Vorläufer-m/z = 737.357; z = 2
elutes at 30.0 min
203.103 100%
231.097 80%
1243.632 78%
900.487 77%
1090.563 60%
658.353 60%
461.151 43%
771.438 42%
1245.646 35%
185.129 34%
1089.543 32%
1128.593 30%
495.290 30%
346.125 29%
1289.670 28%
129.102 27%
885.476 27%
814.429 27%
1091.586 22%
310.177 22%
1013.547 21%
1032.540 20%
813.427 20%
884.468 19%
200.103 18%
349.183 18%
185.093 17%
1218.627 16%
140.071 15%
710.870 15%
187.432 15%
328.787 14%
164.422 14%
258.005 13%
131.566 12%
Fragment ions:
129.102,y1-H2O
203.103,a2
231.097,b2
310.177,y2
346.125,b3
461.151,b4
495.290,y4
658.353,y5
771.438,y6
900.487,y7
1013.547,y8
1128.593,y9
1243.632,y10
Rank 1: TEDDLELYGKYK
ID confidence: 99%
Next best: none
Modified residues: none | Monoisotopic mass: 1472.7035 Da | Share of listed intensity explained: 57% | Peptide ends: one end was not made by the enzyme | Order not shown by the fragments: T1-E2, G9-K10, Y11-K12

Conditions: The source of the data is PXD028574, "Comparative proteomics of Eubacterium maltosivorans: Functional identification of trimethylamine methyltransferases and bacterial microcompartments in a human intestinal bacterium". Source organism: Eubacterium maltosivorans. Recorded for this sample: material: cells; medium: basal medium with 2.5 g/L peptone and 2.5 g/L yeast extract; treatment: carnitine; dose: 20 mM; time: late exponential phase. Proteolysis: trypsin. How were the spectra acquired? On Orbitrap Exploris 480, using HCD.